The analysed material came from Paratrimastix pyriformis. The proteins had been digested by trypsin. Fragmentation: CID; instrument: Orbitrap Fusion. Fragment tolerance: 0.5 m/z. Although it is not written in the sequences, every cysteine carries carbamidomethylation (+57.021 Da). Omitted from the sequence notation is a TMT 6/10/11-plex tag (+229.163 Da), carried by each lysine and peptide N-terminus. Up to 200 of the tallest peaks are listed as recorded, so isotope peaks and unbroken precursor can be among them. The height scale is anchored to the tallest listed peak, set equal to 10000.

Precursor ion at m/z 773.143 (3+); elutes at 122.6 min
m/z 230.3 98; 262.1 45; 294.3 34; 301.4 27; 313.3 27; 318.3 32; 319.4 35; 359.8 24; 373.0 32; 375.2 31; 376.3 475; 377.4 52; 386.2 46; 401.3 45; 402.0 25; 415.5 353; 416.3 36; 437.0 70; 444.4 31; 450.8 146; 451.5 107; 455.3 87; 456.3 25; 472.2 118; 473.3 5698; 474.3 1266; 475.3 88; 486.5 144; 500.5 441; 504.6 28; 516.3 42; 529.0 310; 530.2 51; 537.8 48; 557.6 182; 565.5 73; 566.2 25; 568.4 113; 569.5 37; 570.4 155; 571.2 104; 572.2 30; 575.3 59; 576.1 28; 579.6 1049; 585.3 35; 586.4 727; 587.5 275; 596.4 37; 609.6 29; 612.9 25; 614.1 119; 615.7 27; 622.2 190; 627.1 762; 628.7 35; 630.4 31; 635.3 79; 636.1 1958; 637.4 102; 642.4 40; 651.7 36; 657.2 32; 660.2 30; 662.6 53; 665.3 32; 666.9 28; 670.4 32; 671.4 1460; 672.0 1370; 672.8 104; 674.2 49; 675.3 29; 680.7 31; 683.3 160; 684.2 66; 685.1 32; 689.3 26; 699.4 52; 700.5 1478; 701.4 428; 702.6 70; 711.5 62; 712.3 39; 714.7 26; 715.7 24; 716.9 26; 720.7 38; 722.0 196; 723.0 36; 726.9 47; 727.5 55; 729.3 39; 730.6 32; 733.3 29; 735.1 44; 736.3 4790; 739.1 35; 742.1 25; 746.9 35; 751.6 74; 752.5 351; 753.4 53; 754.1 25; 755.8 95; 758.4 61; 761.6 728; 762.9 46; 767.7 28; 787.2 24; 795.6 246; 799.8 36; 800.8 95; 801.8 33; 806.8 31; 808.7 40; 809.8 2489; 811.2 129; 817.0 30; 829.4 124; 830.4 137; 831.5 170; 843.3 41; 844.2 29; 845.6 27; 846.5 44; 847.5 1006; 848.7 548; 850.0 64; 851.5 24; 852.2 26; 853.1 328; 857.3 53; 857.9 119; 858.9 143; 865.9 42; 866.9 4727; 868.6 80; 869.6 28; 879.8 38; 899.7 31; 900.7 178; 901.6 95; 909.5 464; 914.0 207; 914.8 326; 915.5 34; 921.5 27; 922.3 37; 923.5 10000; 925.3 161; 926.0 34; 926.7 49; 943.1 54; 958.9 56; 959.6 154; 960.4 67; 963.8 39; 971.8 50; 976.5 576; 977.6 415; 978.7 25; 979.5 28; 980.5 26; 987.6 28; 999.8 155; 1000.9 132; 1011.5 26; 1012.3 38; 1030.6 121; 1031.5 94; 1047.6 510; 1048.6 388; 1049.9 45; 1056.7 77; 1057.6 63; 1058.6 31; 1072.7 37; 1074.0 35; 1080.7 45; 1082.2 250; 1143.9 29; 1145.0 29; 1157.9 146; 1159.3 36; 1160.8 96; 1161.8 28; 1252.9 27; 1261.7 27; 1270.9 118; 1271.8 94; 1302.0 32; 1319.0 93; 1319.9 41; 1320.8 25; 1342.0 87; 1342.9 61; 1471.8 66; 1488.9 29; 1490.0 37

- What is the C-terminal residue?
  K, lysine.

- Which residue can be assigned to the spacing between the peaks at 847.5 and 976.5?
  The two peaks differ by 129.0; this matches glutamate (E), residue mass 129.0.

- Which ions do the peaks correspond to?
  376.3,y1
377.4,y1 M+1
415.5,b3^2
473.3,y2
474.3,y2 M+1
500.5,b5^2
529.0,b6^2
579.6,b7^2
586.4,y3
627.1,b8-H2O^2
636.1,b8^2
671.4,b9^2
700.5,y4
701.4,y4 M+1
736.3,b10^2
809.8,y13^2 or b11^2
847.5,y5
848.7,y5 M+1
866.9,b12^2
914.0,b13-H2O^2
923.5,b13^2
976.5,y6
977.6,y6 M+1
1047.6,y7
1048.6,y7 M+1

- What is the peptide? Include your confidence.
  1. KLEAVGTLAEFNLPK	99%

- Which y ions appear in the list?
  y1, y2, y3, y4, y5, y6 and y7.

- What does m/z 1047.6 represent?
  What appears at m/z 1047.6 is y7, namely the last 7 residues (AEFNLPK), charge 1+.